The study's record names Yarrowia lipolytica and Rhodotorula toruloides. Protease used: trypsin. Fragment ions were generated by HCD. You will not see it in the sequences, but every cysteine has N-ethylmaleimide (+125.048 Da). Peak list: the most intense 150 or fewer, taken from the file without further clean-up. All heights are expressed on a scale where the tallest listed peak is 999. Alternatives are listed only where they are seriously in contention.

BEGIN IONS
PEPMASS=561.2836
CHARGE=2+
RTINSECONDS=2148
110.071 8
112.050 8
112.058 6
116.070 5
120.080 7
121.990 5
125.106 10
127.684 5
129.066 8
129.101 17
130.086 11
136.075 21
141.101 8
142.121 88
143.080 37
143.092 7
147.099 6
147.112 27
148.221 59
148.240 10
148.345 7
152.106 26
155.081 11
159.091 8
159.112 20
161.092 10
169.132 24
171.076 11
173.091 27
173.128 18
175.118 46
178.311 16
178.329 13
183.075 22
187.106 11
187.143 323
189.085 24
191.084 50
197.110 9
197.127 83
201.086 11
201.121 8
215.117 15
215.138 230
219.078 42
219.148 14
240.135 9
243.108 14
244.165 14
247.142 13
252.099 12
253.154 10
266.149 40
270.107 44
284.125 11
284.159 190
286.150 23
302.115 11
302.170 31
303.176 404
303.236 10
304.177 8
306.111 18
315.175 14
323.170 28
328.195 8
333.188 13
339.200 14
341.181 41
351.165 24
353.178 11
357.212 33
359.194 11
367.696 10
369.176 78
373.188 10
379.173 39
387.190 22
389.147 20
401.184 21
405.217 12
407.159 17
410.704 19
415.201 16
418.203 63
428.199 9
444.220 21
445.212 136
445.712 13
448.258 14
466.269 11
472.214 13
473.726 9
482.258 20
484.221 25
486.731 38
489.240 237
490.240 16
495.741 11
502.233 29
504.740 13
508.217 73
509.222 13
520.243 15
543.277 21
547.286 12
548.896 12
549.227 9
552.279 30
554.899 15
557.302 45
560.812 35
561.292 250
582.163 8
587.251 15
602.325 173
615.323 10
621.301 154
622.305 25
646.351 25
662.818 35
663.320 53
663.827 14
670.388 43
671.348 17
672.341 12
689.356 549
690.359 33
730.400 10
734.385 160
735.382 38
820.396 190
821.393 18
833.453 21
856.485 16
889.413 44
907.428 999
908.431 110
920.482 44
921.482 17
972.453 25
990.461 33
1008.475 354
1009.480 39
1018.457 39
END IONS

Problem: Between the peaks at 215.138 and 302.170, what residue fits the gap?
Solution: They sit 87.032 apart, and that matches serine (S) (residue mass 87.032).

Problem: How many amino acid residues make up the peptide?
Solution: It contains 10 residues.

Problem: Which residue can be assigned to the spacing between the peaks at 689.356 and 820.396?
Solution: gap=131.040; residue=methionine (M); residue mass=131.040

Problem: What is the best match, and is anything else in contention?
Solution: ITSMSIADQR
Probability: 99%

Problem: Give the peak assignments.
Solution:
907.428 → y8
689.356 → y6
303.176 → y2
1008.475 → y9
187.143 → a2
489.240 → y4
215.138 → b2
284.159 → b3-H2O
820.396 → y7
602.325 → y5
445.212 → y8-H2O^2
908.431 → y8 M+1
197.127 → b2-H2O
418.203 → y3
191.084 → internal SM-CO
175.118 → y1
889.413 → y8-H2O
219.078 → internal SM
1009.480 → y9 M+1
990.461 → y9-H2O
690.359 → y6 M+1
302.170 → b3
552.279 → parent-H2O^2
502.233 → b5-H2O
189.085 → internal TS
286.150 → y2-NH3
410.704 → y7^2
173.128 → internal SI-CO
306.111 → internal SMS
821.393 → y7 M+1
407.159 → internal TSMS
671.348 → y6-H2O
415.201 → b4-H2O
490.240 → y4 M+1
520.243 → b5
472.214 → y4-NH3
504.740 → y9^2
445.712 → y8-H2O^2 M+1
495.741 → y9-H2O^2
171.076 → internal TS-H2O
161.092 → internal TS-CO
304.177 → y2 M+1
201.121 → internal SI

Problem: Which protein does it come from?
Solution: RNA helicase (FGENESH: predicted gene_10.263, A0A0K3CM74, Rhodotorula toruloides), residues 557 to 566 (shared; other genes: 1).

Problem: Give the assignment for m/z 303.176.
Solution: The signal at m/z 303.176 is annotated y2: the last 2 residues (QR), charge 1+.

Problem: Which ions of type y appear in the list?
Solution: y1, y2, y3, y4, y5, y6, y7, y8 and y9.